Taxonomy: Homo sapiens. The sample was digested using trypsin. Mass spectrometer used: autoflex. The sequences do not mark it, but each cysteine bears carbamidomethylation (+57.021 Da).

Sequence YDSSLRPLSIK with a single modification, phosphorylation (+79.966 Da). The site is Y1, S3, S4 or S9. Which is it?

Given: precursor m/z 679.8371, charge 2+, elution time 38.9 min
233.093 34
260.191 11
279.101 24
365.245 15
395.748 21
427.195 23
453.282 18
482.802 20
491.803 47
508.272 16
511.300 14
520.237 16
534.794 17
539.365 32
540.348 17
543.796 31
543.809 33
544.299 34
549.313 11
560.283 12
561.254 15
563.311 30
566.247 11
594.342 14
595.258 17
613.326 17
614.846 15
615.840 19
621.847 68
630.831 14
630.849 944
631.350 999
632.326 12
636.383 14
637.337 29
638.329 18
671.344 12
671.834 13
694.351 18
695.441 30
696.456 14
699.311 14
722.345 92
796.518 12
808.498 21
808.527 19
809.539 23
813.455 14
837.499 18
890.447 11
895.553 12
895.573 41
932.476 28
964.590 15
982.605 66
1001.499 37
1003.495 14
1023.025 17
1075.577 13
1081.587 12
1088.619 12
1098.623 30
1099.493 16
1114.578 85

ion(s): y5 at 637.337, b6 at 722.345 and b8 at 932.476 | fits: S9 | does not fit: S4. ion(s): y5 at 637.337, b6 at 722.345 and b8 at 932.476 | fits: S9 | does not fit: S3. S9 accounts for y5 at 637.337, b6 at 722.345 and b8 at 932.476, which Y1 cannot do. The modification is placed on S9, which gives YDSSLRPLS[Phospho]IK.

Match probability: 0.99
Peak annotations:
* 279.101 = b2
* 427.195 = y3
* 491.803 = y9-H3PO4++
* 539.365 = y5-H3PO4
* 549.313 = y10-H3PO4++
* 566.247 = b5
* 630.849 = p-H3PO4++
* 631.350 = p-H3PO4++ 13C
* 637.337 = y5
* 694.351 = a6
* 722.345 = b6
* 808.527 = y7-H3PO4
* 895.573 = y8-H3PO4
* 932.476 = b8
* 982.605 = y9-H3PO4
* 1001.499 = b9-H3PO4
* 1099.493 = b9
* 1114.578 = b10-H3PO4